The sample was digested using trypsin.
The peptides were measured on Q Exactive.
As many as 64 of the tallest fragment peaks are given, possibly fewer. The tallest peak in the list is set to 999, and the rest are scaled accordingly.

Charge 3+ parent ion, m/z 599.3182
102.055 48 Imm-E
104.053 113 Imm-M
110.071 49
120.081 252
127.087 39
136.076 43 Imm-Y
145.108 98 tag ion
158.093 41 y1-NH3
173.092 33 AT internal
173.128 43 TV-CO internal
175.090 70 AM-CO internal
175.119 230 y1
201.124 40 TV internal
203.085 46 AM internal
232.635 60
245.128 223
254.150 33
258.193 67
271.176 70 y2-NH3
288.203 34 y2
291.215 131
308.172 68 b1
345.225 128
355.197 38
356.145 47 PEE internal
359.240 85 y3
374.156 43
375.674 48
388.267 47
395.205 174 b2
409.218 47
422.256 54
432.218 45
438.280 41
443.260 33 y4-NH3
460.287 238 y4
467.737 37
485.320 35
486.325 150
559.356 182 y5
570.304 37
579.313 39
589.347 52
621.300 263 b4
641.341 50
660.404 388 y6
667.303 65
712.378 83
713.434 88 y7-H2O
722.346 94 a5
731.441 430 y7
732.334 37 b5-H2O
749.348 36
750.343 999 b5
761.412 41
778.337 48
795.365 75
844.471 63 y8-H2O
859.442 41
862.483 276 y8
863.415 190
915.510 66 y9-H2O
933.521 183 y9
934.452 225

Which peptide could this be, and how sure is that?
[+144.1021]-YSPEEIAMATVTALR
Conf.: high, 99%
Other contenders: none

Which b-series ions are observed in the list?
b1, b2, b4 and b5.

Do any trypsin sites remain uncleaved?
No.